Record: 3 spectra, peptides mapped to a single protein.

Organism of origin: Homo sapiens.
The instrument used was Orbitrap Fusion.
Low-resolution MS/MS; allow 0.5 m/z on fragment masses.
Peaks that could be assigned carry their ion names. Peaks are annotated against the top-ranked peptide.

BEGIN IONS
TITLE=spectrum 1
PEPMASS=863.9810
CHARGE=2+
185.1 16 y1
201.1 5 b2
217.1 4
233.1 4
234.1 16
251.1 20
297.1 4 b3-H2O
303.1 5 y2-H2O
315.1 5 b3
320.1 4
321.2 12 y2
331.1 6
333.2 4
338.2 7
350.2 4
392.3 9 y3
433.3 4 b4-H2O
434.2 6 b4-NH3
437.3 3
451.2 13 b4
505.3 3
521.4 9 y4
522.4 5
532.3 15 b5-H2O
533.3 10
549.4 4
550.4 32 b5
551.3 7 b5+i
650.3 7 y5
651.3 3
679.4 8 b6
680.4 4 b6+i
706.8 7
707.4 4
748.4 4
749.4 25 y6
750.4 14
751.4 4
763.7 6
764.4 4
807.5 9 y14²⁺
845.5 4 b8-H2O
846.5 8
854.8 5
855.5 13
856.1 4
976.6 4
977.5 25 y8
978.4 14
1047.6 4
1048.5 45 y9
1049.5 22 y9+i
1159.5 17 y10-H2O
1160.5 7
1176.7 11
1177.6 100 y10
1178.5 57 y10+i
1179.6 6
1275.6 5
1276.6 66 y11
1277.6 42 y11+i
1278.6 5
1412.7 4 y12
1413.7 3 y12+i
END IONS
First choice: LSNK(+8)VEAIDVEEAK(+8)R(+10) - 0.99

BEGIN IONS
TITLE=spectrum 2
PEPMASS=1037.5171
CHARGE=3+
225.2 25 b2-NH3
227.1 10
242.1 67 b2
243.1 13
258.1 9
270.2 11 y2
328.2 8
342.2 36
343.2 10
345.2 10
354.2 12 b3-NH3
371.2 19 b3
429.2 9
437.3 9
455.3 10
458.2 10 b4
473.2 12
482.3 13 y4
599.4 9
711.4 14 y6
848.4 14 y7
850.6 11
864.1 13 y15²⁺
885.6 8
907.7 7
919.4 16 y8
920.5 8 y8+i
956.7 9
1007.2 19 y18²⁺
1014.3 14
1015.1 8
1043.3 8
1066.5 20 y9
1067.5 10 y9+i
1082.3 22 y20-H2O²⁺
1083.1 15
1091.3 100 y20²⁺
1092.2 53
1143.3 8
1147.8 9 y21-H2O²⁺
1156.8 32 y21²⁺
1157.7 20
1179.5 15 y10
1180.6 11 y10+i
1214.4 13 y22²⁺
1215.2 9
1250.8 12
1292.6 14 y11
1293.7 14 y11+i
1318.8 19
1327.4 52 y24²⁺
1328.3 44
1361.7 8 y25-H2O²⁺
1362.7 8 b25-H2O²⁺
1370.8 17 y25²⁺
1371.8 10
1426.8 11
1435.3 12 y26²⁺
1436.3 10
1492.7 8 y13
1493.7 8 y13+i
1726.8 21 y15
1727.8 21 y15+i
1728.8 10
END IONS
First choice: LQESPEDMPAGQTPHTVILFAHNDLVDK(+8) - 0.99

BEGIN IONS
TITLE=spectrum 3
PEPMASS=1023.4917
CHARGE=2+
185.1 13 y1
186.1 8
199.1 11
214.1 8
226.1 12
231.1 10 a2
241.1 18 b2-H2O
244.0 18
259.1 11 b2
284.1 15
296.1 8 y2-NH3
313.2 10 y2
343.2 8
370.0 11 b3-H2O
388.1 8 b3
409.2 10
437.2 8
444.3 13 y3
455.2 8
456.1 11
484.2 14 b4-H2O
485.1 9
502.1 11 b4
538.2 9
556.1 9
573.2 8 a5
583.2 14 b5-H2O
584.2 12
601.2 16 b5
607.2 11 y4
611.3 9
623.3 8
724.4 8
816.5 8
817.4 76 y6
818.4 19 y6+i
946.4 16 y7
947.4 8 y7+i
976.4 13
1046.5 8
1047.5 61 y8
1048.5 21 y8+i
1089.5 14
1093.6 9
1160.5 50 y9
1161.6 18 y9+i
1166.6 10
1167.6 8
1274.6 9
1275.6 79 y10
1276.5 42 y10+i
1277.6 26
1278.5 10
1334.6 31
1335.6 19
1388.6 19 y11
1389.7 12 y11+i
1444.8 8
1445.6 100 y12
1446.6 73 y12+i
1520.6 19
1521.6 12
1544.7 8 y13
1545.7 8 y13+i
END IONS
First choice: EEENVGIDITEPLYMQR(+10) - 0.99

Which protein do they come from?
DNA replication licensing factor MCM4 (MCM4, P33991).

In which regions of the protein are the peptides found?
EEENVGIDITEPLYMQR (180-196), LQESPEDMPAGQTPHTVILFAHNDLVDK (354-381), LSNKVEAIDVEEAKR (749-763).

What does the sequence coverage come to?
Of 863 residues, they cover 60 (7%).